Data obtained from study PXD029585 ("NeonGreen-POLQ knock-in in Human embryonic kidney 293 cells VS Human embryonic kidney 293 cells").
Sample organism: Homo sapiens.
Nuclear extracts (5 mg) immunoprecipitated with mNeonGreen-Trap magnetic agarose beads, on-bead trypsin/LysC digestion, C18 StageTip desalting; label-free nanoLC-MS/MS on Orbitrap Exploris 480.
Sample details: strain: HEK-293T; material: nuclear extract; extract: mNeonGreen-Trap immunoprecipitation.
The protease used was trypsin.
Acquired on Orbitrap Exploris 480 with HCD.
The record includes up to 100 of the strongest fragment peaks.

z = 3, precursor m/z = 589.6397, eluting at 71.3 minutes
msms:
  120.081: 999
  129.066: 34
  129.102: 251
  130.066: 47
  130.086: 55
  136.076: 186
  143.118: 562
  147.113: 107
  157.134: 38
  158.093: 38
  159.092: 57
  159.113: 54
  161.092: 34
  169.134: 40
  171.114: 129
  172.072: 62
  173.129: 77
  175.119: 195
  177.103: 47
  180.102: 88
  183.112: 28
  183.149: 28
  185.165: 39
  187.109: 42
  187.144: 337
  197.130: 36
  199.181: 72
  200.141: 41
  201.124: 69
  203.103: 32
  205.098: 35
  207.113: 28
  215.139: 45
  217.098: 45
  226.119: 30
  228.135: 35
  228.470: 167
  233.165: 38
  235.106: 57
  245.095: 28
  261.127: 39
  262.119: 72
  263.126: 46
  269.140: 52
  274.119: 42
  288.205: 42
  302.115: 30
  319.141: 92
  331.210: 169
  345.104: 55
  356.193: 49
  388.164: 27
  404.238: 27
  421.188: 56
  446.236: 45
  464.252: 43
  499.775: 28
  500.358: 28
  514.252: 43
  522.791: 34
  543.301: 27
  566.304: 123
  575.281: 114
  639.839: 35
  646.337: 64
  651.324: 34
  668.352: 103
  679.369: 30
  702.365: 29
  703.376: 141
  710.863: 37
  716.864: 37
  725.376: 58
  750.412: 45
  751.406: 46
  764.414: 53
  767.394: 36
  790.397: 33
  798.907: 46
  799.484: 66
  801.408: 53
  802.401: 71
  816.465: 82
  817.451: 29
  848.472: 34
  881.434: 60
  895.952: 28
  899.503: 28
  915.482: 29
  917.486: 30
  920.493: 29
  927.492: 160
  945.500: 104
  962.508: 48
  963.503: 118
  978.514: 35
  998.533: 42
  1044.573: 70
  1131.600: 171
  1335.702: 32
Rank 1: GIFNGFSVT[Formyl]LKEDGVR
Certainty: high
PTMs: formylation on T9; Chemical formula: C79H123N21O25; Protein: Solute carrier family 25 member 3 (SLC25A3, Q00325); Position in protein: 102-117
Ion assignments: 120.081 (F immonium), 143.118 (a2), 158.093 (y1-NH3), 159.113 (int(SV-CO)), 171.114 (b2), 172.072 (int(NG)), 175.119 (y1), 177.103 (int(GF-CO)), 187.109 (int(SV)), 205.098 (int(GF)), 207.113 (int(FS-CO)), 217.098 (int(FS-H2O)), 235.106 (int(FS)), 262.119 (int(FN)), 319.141 (int(FNG)), 331.210 (y3), 446.236 (y4), 464.252 (y8-H2O^2+), 522.791 (y9^2+), 566.304 (y10^2+), 575.281 (y5), 639.839 (y11^2+), 668.352 (y12^2+), 703.376 (y6), 716.864 (y13-NH3^2+), 725.376 (y13^2+), 790.397 (y14-NH3^2+), 798.907 (y14^2+), 816.465 (y7), 927.492 (y8-H2O), 945.500 (y8), 1044.573 (y9), 1131.600 (y10), 1335.702 (y12)